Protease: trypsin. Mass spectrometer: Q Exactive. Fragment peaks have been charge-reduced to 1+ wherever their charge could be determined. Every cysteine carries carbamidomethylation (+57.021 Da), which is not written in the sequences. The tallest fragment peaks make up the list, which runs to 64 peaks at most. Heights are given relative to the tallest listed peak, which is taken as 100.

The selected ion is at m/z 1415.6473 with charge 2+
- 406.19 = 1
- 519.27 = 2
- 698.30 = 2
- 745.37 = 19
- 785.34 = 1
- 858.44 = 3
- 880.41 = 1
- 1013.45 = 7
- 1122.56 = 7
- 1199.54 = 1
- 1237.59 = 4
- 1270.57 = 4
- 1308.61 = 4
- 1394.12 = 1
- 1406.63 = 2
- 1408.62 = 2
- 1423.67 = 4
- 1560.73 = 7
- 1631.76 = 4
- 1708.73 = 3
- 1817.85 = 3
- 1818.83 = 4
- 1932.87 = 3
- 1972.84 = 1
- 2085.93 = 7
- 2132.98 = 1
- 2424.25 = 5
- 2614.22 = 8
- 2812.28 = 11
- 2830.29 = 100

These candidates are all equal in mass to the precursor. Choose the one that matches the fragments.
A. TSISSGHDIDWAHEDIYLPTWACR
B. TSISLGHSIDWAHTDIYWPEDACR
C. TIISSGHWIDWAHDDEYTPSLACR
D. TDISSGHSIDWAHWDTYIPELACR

Option D, TDISSGHSIDWAHWDTYIPELACR.

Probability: 99%
Peak identities: y3 = 406.19; y4 = 519.27; b7 = 698.30; y6 = 745.37; b8 = 785.34; y7 = 858.44; b9-H2O = 880.41; b10 = 1013.45; y9 = 1122.56; b11 = 1199.54; y10 = 1237.59; b12 = 1270.57; p-H2O++ = 1406.63; y11 = 1423.67; y12 = 1560.73; y13 = 1631.76; b15 = 1708.73; y14 = 1817.85; y15 = 1932.87; b17 = 1972.84; b18 = 2085.93; y17 = 2132.98; y22 = 2614.22; p = 2830.29